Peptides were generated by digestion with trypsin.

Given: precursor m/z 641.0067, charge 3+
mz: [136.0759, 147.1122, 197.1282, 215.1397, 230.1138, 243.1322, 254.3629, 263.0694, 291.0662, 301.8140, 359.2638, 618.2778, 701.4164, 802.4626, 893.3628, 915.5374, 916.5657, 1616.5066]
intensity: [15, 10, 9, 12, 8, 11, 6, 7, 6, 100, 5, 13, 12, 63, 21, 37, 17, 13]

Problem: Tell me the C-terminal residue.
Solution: Lysine, i.e. K.

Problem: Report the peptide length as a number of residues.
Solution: 16 amino acid residues.

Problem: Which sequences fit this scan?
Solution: IEDM(+15.99)LM(+15.99)QLLTQVDVLK, probability 0.99

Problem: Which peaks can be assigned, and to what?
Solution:
y1+: 147.1122
a2+: 215.1397
int TQ: 230.1138
b2+: 243.1322
int DM(+15.99): 263.0694
y3+: 359.2638
b5+: 618.2778
y6+: 701.4164
y7+: 802.4626
b7+: 893.3628